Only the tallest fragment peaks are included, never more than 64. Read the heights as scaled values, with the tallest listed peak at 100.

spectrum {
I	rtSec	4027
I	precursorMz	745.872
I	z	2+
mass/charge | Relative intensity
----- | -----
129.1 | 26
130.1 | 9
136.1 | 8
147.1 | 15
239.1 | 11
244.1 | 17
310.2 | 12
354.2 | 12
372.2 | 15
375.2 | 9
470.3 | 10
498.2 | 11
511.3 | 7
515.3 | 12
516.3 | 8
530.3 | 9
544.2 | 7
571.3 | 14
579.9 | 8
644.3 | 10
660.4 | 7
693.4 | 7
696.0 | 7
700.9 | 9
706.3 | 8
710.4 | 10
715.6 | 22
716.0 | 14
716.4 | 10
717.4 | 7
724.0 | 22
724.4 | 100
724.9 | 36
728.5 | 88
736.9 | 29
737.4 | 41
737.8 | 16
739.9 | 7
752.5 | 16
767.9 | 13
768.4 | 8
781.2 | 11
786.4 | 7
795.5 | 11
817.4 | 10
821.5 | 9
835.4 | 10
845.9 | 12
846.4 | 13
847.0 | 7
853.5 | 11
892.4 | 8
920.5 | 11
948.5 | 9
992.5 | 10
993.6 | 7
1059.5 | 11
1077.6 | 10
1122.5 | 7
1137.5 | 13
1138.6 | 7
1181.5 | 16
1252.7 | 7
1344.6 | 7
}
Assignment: (+43.01)-GPRPLEQVTC(+57.02)YK, very weak
Neutral mass: 1489.729 Da
Peak annotations:
| m/z | ion |
|---|---|
| 129.1 | y1-H2O |
| 136.1 | Y immonium |
| 147.1 | y1 |
| 310.2 | y2 |
| 354.2 | b3 |
| 470.3 | y3 |
| 511.3 | b9++ |
| 571.3 | y4 |
| 693.4 | b6 |
| 696.0 | y11++ |
| 737.4 | precursor-H2O++ |
| 821.5 | b7 |
| 920.5 | b8 |
| 1137.5 | y9 |
| 1138.6 | y9 iso1 |
| 1181.5 | b10 |
| 1344.6 | b11 |

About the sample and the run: Organism(s): Homo sapiens. Enzyme: trypsin. Recorded with HCD fragmentation (instrument: Orbitrap Fusion Lumos). Fragment tolerance: 0.5 m/z.